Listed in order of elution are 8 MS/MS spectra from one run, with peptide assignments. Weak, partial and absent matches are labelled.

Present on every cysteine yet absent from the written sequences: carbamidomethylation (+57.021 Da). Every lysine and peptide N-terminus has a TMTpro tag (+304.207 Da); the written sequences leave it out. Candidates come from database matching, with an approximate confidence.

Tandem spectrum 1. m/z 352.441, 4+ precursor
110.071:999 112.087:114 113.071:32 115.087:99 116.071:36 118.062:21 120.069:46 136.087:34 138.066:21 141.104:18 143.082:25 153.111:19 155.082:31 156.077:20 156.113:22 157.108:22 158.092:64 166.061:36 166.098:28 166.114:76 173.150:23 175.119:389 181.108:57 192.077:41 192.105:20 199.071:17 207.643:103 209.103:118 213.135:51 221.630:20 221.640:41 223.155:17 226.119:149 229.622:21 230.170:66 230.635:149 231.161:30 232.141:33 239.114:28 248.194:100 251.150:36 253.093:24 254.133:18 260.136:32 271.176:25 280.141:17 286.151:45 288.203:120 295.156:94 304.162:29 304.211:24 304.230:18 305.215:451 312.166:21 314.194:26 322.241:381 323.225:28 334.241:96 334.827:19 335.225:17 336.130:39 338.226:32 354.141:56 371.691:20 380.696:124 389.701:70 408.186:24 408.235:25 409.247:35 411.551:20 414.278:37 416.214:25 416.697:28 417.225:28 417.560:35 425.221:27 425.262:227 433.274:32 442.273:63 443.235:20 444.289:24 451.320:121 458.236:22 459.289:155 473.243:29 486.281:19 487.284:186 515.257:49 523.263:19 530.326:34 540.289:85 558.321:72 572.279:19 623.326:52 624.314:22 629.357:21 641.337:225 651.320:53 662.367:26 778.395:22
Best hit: Q[-17.0265]AAAHTDHLR - 0.60
Observed mass: 1405.735 Da
Fragment assignments:
ion	m/z
immonium H	110.071
immonium R-NH3	112.087
internal-AA-CO	115.087
internal-AA	143.082
y1-H2O	157.108
y1-NH3	158.092
y1	175.119
internal-AH-CO	181.108
internal-AH	209.103
y3 2+	213.135
internal-HL-CO	223.155
internal-HT	239.114
internal-HL	251.150
internal-DH	253.093
y6 3+	260.136
y2-NH3	271.176
internal-AAH	280.141
y2	288.203
intact tag	305.215
y5-H2O 2+	312.166
internal-HTD-H2O	336.130
internal-HTD	354.141
y6-H2O 2+	380.696
y6 2+	389.701
y3-NH3	408.235
b9 3+	411.551
y7-H2O 2+	416.214
y7 2+	425.221
y3	425.262
a2	459.289
b2	487.284
y4-NH3	523.263
a3	530.326
y4	540.289
b3	558.321
y5-H2O	623.326
y5-NH3	624.314
b4	629.357
y5	641.337
y6	778.395

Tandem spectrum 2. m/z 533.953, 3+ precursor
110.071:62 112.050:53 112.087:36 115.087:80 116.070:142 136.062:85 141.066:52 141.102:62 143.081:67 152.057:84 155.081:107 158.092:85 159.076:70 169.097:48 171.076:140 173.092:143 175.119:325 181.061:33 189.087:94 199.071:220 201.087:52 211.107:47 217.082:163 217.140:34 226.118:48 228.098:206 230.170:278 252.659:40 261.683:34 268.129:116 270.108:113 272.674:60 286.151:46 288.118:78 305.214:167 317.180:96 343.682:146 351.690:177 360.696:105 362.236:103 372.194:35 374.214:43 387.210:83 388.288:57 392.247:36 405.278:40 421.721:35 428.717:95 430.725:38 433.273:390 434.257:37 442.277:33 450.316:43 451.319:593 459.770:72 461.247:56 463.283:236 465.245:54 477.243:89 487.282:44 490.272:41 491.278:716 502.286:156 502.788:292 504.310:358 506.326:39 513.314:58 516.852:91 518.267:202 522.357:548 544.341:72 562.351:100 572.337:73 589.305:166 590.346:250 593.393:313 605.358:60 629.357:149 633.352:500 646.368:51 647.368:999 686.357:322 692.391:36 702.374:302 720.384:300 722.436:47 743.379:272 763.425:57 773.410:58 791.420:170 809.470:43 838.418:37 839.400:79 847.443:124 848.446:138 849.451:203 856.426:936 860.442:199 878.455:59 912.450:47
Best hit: GEVGPP[+15.9949]GPAGSAGAR - 0.90
Modified residues: oxidation on P6
Species: Homo sapiens
Observed mass: 1598.837 Da
Fragment assignments:
ion	m/z
immonium R-NH3	112.087
y1-NH3	158.092
y1	175.119
internal-GPA	226.118
internal-GPP[+15.9949]	268.129
y3-NH3	286.151
intact tag	305.214
y8 2+	343.682
b1	362.236
y9 2+	372.194
y4	374.214
y10 2+	428.717
y5	461.247
a2	463.283
y11 2+	477.243
b2	491.278
y6	518.267
a3	562.351
b3-H2O	572.337
y7	589.305
b3	590.346
b4-H2O	629.357
b4	647.368
y8	686.357
y9	743.379
y10-H2O	838.418
y10-NH3	839.400
y10	856.426

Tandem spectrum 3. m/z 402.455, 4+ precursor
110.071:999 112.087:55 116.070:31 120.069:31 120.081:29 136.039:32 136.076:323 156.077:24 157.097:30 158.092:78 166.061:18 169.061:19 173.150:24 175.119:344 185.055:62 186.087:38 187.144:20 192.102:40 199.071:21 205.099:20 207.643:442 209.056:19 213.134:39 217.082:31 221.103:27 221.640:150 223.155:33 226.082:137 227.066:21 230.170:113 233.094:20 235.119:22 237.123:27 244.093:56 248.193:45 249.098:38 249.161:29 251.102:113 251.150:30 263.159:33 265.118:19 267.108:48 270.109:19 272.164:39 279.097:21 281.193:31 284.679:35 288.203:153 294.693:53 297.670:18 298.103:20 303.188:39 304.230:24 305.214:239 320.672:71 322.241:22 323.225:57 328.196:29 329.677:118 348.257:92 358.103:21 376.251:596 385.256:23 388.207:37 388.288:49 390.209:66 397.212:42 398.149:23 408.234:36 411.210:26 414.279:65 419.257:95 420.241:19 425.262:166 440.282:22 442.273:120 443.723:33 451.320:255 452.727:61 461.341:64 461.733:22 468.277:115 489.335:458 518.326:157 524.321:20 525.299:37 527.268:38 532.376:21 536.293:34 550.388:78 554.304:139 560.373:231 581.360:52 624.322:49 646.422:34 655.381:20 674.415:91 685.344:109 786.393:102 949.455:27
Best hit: HTN[+0.9840]YTMEHIR - 0.98
Modified residues: deamidation on N3
Observed mass: 1605.791 Da
Fragment assignments:
ion	m/z
immonium H	110.071
immonium R-NH3	112.087
immonium Y	136.076
y1-NH3	158.092
y1	175.119
y3 2+	213.134
b1 2+	221.640
b2-H2O 2+	263.159
b2 2+	272.164
y2	288.203
intact tag	305.214
b3-H2O 2+	320.672
b3 2+	329.677
internal-MEH	398.149
y3-NH3	408.234
b4 2+	411.210
a1	414.279
y3	425.262
b1	442.273
b5-H2O 2+	452.727
b5 2+	461.733
y4-H2O	536.293
y4	554.304
y5	685.344
y6	786.393
y7	949.455

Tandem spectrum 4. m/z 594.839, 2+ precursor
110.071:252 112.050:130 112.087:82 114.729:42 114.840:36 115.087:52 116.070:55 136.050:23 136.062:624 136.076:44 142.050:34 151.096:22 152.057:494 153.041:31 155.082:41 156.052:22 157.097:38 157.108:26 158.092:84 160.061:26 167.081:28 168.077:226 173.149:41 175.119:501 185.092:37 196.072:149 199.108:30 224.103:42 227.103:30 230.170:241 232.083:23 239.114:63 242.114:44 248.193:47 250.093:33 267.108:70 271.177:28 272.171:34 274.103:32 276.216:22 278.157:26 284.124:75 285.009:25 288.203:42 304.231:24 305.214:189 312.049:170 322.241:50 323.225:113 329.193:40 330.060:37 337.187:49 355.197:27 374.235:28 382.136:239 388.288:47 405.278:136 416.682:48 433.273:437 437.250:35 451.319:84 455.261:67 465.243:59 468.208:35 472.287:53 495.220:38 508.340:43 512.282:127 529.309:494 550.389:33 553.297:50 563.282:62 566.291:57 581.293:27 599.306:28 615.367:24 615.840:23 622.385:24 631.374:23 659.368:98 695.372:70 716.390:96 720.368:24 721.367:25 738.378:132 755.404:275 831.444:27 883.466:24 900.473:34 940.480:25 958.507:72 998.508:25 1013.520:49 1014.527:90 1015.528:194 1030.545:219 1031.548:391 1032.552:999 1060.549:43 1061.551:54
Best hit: QPEGPSLR at M+1 - 0.95
Modified residues: only the fixed ones
Species: Homo sapiens
Observed mass: 1187.663 Da (M+1 peak)
Fragment assignments:
ion	m/z
immonium R-NH3	112.087
y1-H2O	157.108
y1-NH3	158.092
y1	175.119
internal-GPS-H2O	224.103
internal-GPS	242.114
y2-NH3	271.177
internal-PEG	284.124
y2	288.203
intact tag	305.214
internal-GPSL	355.197
a1	405.278
b1	433.273
y4-NH3	455.261
internal-PEGPS	468.208
y4	472.287
y5-NH3	512.282
y5	529.309
internal-PEGPSL	581.293
a3	631.374
b3	659.368
b4	716.390
y7-NH3	738.378
y7	755.404
b6	900.473

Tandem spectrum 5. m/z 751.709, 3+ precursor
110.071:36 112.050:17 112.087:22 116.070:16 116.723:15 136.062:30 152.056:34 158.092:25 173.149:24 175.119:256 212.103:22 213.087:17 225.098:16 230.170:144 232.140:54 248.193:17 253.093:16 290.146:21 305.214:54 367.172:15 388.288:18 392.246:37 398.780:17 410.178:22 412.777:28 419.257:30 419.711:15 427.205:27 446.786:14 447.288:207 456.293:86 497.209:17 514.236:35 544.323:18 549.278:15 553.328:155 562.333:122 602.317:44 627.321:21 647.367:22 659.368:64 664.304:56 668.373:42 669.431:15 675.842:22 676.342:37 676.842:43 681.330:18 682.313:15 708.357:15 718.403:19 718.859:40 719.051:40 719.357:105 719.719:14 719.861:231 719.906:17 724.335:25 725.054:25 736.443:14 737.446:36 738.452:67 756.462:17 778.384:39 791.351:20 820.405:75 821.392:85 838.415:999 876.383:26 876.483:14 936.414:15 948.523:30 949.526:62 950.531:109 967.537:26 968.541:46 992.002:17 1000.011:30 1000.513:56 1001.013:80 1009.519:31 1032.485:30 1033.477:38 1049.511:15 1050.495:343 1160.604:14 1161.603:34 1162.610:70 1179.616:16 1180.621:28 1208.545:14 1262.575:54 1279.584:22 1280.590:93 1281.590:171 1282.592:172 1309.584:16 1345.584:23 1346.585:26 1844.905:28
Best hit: SKS[+79.9663]PDPDPNLSHDR - 0.99
Modified residues: phosphorylation on S3
Species: Homo sapiens
Observed mass: 2252.105 Da
Fragment assignments:
ion	m/z
immonium H	110.071
immonium R-NH3	112.087
y1-NH3	158.092
y1	175.119
internal-PN	212.103
internal-PD	213.087
internal-SH	225.098
internal-HD	253.093
y2	290.146
intact tag	305.214
b1	392.246
y3-NH3	410.178
b2 2+	412.777
y7 2+	419.711
y3	427.205
b3-H3PO4 2+	447.288
y4-NH3	497.209
y4	514.236
internal-PNLSH	549.278
b5-H3PO4 2+	553.328
b5 2+	602.317
y5	627.321
b7-H3PO4 2+	659.368
internal-PNLSHD	664.304
b7 2+	708.357
precursor-H3PO4 3+	719.051
y6-NH3	724.335
y7-H2O	820.405
y7-NH3	821.392
y7	838.415
y8-NH3	936.414
y9-H2O	1032.485
y9-NH3	1033.477
y9	1050.495
y11	1262.575

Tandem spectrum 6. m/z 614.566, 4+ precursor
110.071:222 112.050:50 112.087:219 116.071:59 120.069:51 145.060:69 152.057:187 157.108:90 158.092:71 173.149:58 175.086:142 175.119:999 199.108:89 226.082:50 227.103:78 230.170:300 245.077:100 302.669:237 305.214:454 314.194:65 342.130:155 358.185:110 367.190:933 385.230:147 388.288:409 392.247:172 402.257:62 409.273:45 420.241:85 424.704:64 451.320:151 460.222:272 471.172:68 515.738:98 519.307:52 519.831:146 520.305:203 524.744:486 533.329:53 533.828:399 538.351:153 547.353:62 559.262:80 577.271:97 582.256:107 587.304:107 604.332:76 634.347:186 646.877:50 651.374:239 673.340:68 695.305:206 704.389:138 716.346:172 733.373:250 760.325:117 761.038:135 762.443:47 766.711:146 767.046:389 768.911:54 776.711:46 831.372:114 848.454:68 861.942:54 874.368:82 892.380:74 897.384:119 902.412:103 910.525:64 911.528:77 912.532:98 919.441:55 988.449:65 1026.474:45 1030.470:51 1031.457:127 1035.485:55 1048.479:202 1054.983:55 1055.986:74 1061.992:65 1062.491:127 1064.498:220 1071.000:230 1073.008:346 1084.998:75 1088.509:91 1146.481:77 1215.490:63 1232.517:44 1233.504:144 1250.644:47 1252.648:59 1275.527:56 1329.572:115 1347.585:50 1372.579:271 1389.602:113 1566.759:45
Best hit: SQNKPEDEADEW[+15.9949]ARR - 0.90
Modified residues: oxidation on W12
Species: Homo sapiens
Observed mass: 2454.235 Da
Fragment assignments:
ion	m/z
immonium R-NH3	112.087
y1-H2O	157.108
y1-NH3	158.092
y1	175.119
internal-PE-CO	199.108
internal-PE	227.103
internal-ED	245.077
y4 2+	302.669
intact tag	305.214
y2-NH3	314.194
internal-PED	342.130
y5-H2O 2+	358.185
y5 2+	367.190
y3-NH3	385.230
b1	392.247
y3	402.257
y6 2+	424.704
y7 2+	460.222
internal-PEDE	471.172
y8-H2O 2+	515.738
b2	520.305
y8 2+	524.744
b4 2+	533.828
internal-NK	547.353
internal-EW[+15.9949]AR	559.262
y9 2+	582.256
y4-NH3	587.304
y4	604.332
b3	634.347
b6 2+	646.877
y11 2+	695.305
b7 2+	704.389
y5-NH3	716.346
y5	733.373
b8 2+	768.911
y6-NH3	831.372
b10 2+	861.942
y7-NH3	902.412
y7	919.441
y8-H2O	1030.470
y8-NH3	1031.457
y8	1048.479
y9-NH3	1146.481
y10-NH3	1275.527
y11-NH3	1372.579
y11	1389.602

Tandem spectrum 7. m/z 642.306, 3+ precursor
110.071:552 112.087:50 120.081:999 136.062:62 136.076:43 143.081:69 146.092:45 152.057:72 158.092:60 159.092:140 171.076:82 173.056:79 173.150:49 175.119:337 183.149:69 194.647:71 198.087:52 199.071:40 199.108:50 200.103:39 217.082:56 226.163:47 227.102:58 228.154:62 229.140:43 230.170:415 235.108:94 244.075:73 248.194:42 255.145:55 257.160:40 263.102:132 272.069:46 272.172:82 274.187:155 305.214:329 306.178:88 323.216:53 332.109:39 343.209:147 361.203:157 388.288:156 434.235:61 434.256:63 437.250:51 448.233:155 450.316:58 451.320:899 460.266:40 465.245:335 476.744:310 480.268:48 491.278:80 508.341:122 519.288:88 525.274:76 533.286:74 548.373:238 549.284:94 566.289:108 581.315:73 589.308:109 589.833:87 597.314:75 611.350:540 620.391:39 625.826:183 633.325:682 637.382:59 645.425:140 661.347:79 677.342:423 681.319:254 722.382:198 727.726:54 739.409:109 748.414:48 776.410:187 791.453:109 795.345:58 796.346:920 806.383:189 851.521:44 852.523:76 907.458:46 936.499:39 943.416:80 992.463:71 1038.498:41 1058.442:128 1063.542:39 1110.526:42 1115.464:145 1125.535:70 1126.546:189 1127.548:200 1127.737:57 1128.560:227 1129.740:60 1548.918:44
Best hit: CTDDFN[+0.9840]GAQCK - 0.99
Modified residues: deamidation on N6
Species: Homo sapiens
Observed mass: 1923.896 Da
Fragment assignments:
ion	m/z
immonium F	120.081
y1 2+	226.163
intact tag	305.214
y2 2+	306.178
internal-TDD	332.109
y5 2+	434.235
a1	437.250
y1	451.320
b1	465.245
b2	566.289
y2	611.350
b3	681.319
y3-NH3	722.382
y3	739.409
b4	796.346
b5	943.416
b6	1058.442
b7	1115.464

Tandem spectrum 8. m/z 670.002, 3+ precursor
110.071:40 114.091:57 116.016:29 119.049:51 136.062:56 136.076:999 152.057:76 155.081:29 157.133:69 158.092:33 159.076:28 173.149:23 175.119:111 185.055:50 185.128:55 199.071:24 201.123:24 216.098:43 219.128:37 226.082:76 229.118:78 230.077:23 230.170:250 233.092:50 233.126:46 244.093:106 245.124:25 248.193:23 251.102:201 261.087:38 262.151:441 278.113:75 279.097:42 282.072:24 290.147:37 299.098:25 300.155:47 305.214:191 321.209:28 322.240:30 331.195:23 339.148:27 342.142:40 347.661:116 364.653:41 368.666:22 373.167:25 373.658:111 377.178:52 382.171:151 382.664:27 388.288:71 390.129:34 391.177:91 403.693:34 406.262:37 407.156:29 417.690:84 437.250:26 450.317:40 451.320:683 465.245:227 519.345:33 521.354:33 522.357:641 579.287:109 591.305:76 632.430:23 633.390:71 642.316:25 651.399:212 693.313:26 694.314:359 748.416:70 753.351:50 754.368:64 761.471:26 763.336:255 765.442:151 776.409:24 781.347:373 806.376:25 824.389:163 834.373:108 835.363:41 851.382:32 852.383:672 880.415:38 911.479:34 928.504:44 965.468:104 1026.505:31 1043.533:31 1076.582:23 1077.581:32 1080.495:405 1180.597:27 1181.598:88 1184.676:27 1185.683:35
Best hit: CNDSALDYNEAK - 0.99
Modified residues: only the fixed ones
Observed mass: 2006.984 Da
Cleavage: one end was not made by the enzyme
Fragment assignments:
ion	m/z
immonium Y	136.076
internal-AL-CO	157.133
internal-SA	159.076
internal-AL	185.128
internal-LD-CO	201.123
internal-NE-CO	216.098
internal-NE-H2O	226.082
internal-LD	229.118
internal-ND	230.077
internal-NE	244.093
internal-DY-CO	251.102
internal-YN	278.113
internal-DY	279.097
internal-ALD	300.155
intact tag	305.214
internal-YNE	407.156
a1	437.250
y1	451.320
b1	465.245
y2	522.357
b2	579.287
y3-H2O	633.390
y3	651.399
b3	694.314
y4-NH3	748.416
a4	753.351
b4-H2O	763.336
y4	765.442
b4	781.347
a5	824.389
b5-H2O	834.373
b5-NH3	835.363
b5	852.383
y5-NH3	911.479
y5	928.504
b6	965.468
y6-NH3	1026.505
y6	1043.533
b7	1080.495

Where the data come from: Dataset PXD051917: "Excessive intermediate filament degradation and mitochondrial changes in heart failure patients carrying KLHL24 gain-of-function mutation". Sample species: Homo sapiens. The digest was prepared with trypsin. Run on Orbitrap Exploris 480, fragmented with HCD.